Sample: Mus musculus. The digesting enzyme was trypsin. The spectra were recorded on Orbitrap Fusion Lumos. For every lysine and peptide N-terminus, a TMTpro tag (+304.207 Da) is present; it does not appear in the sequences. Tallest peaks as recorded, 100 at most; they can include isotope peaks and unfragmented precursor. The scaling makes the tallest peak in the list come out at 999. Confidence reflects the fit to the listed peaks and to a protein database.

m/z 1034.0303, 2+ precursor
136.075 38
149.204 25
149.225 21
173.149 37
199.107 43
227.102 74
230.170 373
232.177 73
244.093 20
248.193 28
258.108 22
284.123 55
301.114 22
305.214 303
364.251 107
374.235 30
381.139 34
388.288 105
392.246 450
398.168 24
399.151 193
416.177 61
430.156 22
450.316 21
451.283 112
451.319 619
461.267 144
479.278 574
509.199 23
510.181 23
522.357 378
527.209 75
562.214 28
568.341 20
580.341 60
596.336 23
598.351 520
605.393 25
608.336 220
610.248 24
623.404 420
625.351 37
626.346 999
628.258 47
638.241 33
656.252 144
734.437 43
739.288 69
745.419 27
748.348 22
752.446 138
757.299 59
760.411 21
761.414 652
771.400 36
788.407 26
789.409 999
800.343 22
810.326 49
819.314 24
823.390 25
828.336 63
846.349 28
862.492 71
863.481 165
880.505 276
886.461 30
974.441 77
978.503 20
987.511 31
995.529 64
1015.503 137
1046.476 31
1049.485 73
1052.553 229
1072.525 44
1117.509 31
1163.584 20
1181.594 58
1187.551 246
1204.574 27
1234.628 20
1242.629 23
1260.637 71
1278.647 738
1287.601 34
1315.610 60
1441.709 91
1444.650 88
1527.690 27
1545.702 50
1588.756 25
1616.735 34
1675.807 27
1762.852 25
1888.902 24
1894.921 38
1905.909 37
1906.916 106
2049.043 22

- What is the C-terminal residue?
  The residue is lysine (K).

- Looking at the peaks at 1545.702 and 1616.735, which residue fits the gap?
  Delta = 71.033; match: alanine (A) (residue mass 71.037).

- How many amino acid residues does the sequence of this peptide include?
  It has 13 residues.

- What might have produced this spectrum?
  SSFYPEGDQETAK
Probability: 0.99

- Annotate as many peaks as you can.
  imm(Y) 136.075, int. PE-CO 199.107, int. PE 227.102, int. DQ 244.093, int. QE 258.108, int. PEG 284.123, int. GDQ 301.114, whole tag 305.214, a1 364.251, b1 392.246, int. SFY 398.168, int. PEGD 399.151, int. EGDQ 430.156, a2 451.283, y1 451.319, b2-H2O 461.267, b2 479.278, y2 522.357, int. PEGDQ 527.209, a3 598.351, y3-H2O 605.393, b3-H2O 608.336, y3 623.404, b3 626.346, int. PEGDQE 656.252, y4-H2O 734.437, y4 752.446, a4 761.414, b4-H2O 771.400, b4 789.409, y5-H2O 862.492, y5-NH3 863.481, y5 880.505, b5 886.461, y6-NH3 978.503, a6 987.511, y6 995.529, b6 1015.503, y7 1052.553, b7 1072.525, y8-H2O 1163.584, y8 1181.594, b8 1187.551, y9-H2O 1260.637, y9 1278.647, b9 1315.610, y10 1441.709, b10 1444.650, b11-H2O 1527.690, b11 1545.702, b12 1616.735, y12 1675.807

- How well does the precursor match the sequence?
  m/z (calc) = 1034.0299; error = +0.3 ppm.

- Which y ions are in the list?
  y1, y2, y3, y4, y5, y6, y7, y8, y9, y10 and y12.

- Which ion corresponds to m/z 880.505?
  The peak at m/z 880.505 is assigned to y5, which represents the last 5 residues (QETAK), charge 1+.

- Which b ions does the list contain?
  b1, b2, b3, b4, b5, b6, b7, b8, b9, b10, b11 and b12.